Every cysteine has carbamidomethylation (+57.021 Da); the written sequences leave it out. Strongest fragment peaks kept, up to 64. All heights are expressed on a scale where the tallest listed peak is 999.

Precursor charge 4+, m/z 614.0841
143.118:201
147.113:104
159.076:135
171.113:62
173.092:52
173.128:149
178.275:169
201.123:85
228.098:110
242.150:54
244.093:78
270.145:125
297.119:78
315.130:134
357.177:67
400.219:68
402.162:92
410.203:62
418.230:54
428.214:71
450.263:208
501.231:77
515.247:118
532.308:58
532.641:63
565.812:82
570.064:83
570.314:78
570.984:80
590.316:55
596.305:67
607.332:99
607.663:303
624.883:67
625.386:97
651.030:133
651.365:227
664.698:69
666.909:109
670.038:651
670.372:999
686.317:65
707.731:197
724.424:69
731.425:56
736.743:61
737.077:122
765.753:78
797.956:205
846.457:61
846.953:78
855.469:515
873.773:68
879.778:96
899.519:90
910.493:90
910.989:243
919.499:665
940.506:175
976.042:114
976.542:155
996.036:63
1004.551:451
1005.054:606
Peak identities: 147.113 is y1, 666.909 is y12++, 724.424 is y13++, 797.956 is y14++, 532.308 is y14+++, 855.469 is y15++, 919.499 is y16++, 976.042 is y17++, 651.030 is y17+++, 1004.551 is y18++, 670.038 is y18+++, 707.731 is y19+++, 736.743 is y20+++, 765.753 is y21+++, 159.076 is b2, 201.123 is y2-NH3, 846.457 is y15-H2O++, 846.953 is y15-NH3++, 910.493 is y16-H2O++, 910.989 is y16-NH3++, 996.036 is y18-NH3++, 228.098 is b3-H2O, 315.130 is b4-H2O, 428.214 is b5-H2O, 143.118 is int(LG-CO), 171.113 is int(LG), 242.150 is int(LQ), 244.093 is int(QD), 357.177 is int(LQD), 532.641 is y14+++ isotope, 651.365 is y17+++ isotope, 670.372 is y18+++ isotope, 737.077 is y20+++ isotope, 976.542 is y17++ isotope, 1005.054 is y18++ isotope
Best candidate: ASSSLGLQDFDLLRVIGRGSYAK
Match probability: 99%
Elemental formula: C108H177N31O34; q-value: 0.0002

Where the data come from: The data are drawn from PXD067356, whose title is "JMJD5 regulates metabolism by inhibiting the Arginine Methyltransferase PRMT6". Species listed for the study: Homo sapiens and Mus musculus. The sample: genotype: JMJD5 catalytically dead mutant. The peptides result from digestion with trypsin. How were the spectra acquired? On Orbitrap Fusion Lumos, using HCD.